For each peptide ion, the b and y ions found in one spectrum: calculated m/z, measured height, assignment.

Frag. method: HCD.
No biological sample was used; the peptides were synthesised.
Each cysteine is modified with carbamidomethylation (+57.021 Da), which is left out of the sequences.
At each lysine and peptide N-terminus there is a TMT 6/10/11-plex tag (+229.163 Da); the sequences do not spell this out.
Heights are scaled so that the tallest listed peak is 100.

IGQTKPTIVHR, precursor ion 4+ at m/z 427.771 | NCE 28
156.5926 1 y2++
175.1190 8 y1
206.1268 3 y3++
312.1779 11 y2
343.2543 14 b1
361.7190 29 y6++
400.2757 20 b2
411.2463 26 y3
493.8236 100 b5++
524.3303 20 y4
528.3343 19 b3
540.3480 7 y7++
590.8718 5 y8++
592.8738 10 b7++
625.3780 18 y5
629.3820 2 b4
649.4158 4 b8++
722.4308 67 y6

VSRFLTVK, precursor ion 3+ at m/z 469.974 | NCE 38
238.1757 2 y2++
286.6895 45 b3++
329.2386 22 b1
360.2237 8 b4++
376.2757 100 y1
416.2707 13 b2
416.7657 6 b5++
467.2896 13 b6++
475.3441 67 y2
496.8264 3 y6++
516.8238 9 b7++
540.3423 12 y7++
572.3718 3 b3
576.3918 72 y3
689.4759 15 y4
719.4402 1 b4
832.5242 2 b5
836.5443 11 y5
933.5719 3 b6
1032.6404 2 b7

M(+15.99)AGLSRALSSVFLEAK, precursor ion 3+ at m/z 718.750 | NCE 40
376.2757 78 y1
377.2056 6 b1
431.2443 4 b6++
447.3128 100 y2
505.2642 2 b3
576.3555 77 y3
618.3483 9 b4
659.8712 4 b11++
689.4395 59 y4
705.3802 4 b5
725.4350 11 y11++
733.4053 6 b12++
768.9510 4 y12++
789.9474 3 b13++
825.4930 7 y13++
836.5079 58 y5
854.0038 20 y14++
889.5223 68 y15++
935.5764 14 y6
1022.6083 16 y7
1109.6404 17 y8
1222.7245 7 y9
1293.7616 9 y10
1707.9301 2 b14
1778.0374 11 y15
1778.9672 12 b15